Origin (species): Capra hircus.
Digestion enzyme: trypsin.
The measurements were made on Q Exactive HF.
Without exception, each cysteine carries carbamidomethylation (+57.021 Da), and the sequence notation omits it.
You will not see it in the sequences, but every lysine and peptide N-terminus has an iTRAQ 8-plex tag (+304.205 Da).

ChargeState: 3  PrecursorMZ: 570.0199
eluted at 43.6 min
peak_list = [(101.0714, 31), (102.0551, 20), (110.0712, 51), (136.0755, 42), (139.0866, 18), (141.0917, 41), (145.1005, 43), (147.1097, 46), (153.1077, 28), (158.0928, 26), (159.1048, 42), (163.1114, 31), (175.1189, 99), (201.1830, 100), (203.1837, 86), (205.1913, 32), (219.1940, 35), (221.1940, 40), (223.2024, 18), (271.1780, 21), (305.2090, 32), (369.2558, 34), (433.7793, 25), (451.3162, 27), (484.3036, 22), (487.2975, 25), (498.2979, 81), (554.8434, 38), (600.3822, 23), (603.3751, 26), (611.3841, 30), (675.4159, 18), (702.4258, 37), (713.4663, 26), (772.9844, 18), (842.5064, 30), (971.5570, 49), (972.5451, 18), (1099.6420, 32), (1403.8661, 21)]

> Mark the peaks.
101.0714 = immonium Q, 102.0551 = immonium E, 158.0928 = y1-NH3, 175.1189 = y1, 271.1780 = y2-NH3, 369.2558 = b1++, 433.7793 = b2++, 487.2975 = y4, 498.2979 = b3++, 554.8434 = b4++, 600.3822 = y5, 611.3841 = b5++, 675.4159 = b6++, 702.4258 = b7-NH3++, 713.4663 = y6, 842.5064 = y7, 971.5570 = y8

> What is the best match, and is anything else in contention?
KEELLQALR (prob. 99%)

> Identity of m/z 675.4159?
Ion: b6++. m/z: 675.4159. Corresponds to the first 6 residues (KEELLQ), charge 2+.

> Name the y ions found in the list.
y1, y4, y5, y6, y7 and y8.

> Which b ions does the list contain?
b1, b2, b3, b4, b5 and b6.

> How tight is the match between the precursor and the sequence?
Compared with the calculated m/z (570.0241), the error amounts to -7.3 ppm.